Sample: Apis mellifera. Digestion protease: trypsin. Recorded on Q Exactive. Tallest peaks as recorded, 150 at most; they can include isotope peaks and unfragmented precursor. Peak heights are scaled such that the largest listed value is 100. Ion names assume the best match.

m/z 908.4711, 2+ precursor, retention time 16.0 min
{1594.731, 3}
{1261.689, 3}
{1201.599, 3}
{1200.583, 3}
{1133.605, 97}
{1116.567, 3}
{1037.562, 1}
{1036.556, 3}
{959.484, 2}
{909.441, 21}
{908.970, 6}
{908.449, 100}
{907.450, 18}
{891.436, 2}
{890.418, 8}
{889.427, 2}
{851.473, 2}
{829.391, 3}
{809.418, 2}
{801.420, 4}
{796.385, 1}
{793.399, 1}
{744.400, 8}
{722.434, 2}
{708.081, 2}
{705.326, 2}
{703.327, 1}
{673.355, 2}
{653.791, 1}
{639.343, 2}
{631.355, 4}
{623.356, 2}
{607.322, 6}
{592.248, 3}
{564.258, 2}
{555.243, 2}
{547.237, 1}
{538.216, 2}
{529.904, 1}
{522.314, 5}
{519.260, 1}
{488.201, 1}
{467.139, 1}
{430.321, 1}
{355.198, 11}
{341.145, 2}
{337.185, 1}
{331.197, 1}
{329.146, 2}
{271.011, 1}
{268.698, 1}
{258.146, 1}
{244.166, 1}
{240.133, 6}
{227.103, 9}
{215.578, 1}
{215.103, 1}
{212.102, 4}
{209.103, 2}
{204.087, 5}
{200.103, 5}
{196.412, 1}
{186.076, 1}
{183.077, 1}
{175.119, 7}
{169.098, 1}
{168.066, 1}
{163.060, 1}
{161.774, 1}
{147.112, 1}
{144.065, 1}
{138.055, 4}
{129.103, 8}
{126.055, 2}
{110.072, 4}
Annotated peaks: 1133.605 y10, 355.198 int(PEK), 227.103 int(PE), 744.400 y13 2+, 175.119 y1, 240.133 int(EK-H2O), 522.314 y4, 801.420 y14 2+, 631.355 y11 2+, 110.072 immonium H, 212.102 int(NP), 1036.556 y9, 1261.689 y11, 1116.567 y10-NH3, 329.146 b3, 623.356 y5, 555.243 b5, 538.216 b5-NH3, 851.473 y7, 341.145 int(NPE), 722.434 y6, 215.103 b2, 337.185 int(PEK-H2O), 258.146 int(EK), 1037.562 y9 iso1
Peptide: VDNPEKPGQEVTPIHR (99%)
Mods: none
Elemental formula: C78H126N24O26
Calculated mass: 1814.9275 Da
Mass error: +0.1 ppm
Matched intensity: 44%
Cleavages seen: 10 of 15
From protein: Small ribosomal subunit protein uS10 (726013, A0A7M7FY84)
Residues: 6-21